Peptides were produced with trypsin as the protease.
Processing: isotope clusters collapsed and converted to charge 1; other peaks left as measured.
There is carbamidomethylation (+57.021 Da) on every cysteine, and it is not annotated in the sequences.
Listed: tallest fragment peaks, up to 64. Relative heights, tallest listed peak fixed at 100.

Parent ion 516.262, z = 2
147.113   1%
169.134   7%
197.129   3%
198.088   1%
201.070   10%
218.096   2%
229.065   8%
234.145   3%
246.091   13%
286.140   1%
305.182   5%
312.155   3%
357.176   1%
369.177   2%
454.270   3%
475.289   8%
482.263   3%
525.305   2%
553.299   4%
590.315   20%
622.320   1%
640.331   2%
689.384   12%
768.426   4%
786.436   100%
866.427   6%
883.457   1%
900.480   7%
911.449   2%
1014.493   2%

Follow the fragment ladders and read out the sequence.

Precursor neutral mass is 1030.509 Da (m/z 516.262, charge state 2+).

Series: y; read from: C-terminus; start: water plus a proton (19.018):
y1 147.113: +128.095 = K
y2 234.145: +87.032 = S
y3 305.182: +71.037 = A
y5 475.289: +170.107 = a gap that may be A + V, or G + L/I (this step gives no order)
y6 590.315: +115.026 = D
y7 689.384: +99.069 = V
y8 786.436: +97.052 = P
y9 900.480: +114.044 = N
Delta (MH+ - last y): 131.04 = M

Reading, N- to C-terminus: MNPVD{170.107}ASK (unresolved stretches are given as masses).

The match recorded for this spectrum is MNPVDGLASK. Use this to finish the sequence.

- GL: calculated 170.106, observed 170.107
Peptide mass: 1030.512 Da (calculated).

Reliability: 99%
What each peak is:
y1: 147.113
PV-CO internal: 169.134
PV internal: 197.129
a2: 218.096
b2-NH3: 229.065
y2: 234.145
b2: 246.091
DGL internal: 286.140
y3: 305.182
PVD internal: 312.155
DGLA internal: 357.176
PVDG internal: 369.177
y5: 475.289
PVDGL internal: 482.263
PVDGLA internal: 553.299
y6: 590.315
y7: 689.384
y8-H2O: 768.426
y8: 786.436
y9-NH3: 883.457
y9: 900.480